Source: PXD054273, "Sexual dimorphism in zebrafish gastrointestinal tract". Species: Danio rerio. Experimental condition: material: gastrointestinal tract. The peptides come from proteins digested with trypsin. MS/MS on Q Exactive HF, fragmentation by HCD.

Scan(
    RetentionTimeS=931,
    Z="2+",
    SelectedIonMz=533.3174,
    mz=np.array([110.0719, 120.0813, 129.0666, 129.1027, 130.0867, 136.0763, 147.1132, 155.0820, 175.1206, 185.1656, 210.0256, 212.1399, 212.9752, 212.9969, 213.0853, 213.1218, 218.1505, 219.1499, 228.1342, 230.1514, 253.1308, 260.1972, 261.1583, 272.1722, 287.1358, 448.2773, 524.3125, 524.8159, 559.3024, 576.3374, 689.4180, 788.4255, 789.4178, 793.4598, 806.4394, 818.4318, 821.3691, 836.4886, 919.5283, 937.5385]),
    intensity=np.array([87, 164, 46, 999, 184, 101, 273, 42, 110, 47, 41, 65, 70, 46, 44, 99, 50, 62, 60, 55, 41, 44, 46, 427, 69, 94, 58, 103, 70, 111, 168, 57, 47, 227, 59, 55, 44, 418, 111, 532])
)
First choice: KTFIQSTIK
Confidence: 0.99
Elemental formula: C49H84N12O14 | Mass error: -2.6 ppm | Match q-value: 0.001
Fragment assignments: imm F = 120.0813, y1-H2O = 129.1027, y1-NH3 = 130.0867, y1 = 147.1132, b2-H2O = 212.1399, b2-NH3 = 213.1218, b2 = 230.1514, y2 = 260.1972, internal-FI = 261.1583, y4 = 448.2773, p-H2O++ = 524.3125, y5 = 576.3374, y6 = 689.4180, b7-H2O = 788.4255, b7-NH3 = 789.4178, b7 = 806.4394, y7 = 836.4886, b8 = 919.5283, y8 = 937.5385